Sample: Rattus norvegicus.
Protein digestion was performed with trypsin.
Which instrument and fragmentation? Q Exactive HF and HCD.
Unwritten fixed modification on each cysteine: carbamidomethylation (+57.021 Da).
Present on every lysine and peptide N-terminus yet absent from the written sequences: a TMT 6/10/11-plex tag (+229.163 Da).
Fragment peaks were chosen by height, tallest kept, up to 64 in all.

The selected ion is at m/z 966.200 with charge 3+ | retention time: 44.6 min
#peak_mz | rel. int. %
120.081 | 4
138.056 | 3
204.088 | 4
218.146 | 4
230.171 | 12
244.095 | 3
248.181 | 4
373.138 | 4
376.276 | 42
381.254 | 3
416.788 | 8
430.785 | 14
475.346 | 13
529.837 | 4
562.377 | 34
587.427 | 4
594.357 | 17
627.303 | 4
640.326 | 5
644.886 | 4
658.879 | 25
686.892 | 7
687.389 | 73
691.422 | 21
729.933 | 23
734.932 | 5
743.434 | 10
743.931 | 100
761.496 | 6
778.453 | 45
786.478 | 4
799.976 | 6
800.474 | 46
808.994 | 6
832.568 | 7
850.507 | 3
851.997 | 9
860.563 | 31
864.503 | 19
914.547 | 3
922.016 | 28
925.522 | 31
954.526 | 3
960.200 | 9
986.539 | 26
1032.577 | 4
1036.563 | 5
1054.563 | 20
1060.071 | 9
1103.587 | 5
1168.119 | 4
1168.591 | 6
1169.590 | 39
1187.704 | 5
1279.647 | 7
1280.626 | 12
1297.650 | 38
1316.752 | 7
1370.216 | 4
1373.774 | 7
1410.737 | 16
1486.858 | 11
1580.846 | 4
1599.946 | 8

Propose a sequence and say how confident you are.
{"KSSVPTEEGLIQDEFSESVK": 0.99}

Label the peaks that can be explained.
743.93 is b10(2+) | 687.39 is b9(2+) | 800.47 is b11(2+) | 778.45 is y5 | 376.28 is y1 | 1169.59 is y8 | 1297.65 is y9 | 562.38 is y3 | 925.52 is y6 | 860.56 is b4 | 922.02 is b13(2+) | 986.54 is b14(2+) | 658.88 is b8(2+) | 691.42 is y4 | 1054.56 is y7 | 864.50 is b12(2+) | 594.36 is b7(2+) | 1410.74 is y10 | 430.79 is b4(2+) | 475.35 is y2 | 230.17 is cleaved tag | 1280.63 is y9-NH3 | 1486.86 is b10 | 1060.07 is b15(2+) | 960.20 is precursor-H2O(3+) | 1599.95 is b11 | 832.57 is a4 | 1279.65 is y9-H2O | 1373.77 is b9 | 1316.75 is b8 | 761.50 is b3 | 1187.70 is b7 | 1103.59 is b16(2+) | 1036.56 is y7-H2O | 734.93 is b10-H2O(2+) | 640.33 is y9-H2O(2+) | 587.43 is b1 | 1580.85 is y12 | 120.08 is F immonium | 529.84 is b6(2+) | 373.14 is internal QDE | 1168.12 is b17(2+) | 627.30 is internal PTEEGL | 381.25 is b3(2+) | 244.10 is internal QD

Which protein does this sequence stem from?
Leucyl-cystinyl aminopeptidase (Lnpep, P97629), residues 334 to 353.

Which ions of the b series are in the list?
b1, b3, b4, b6, b7, b8, b9, b10, b11, b12, b13, b14, b15, b16 and b17.

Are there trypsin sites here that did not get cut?
1 missed: after K1.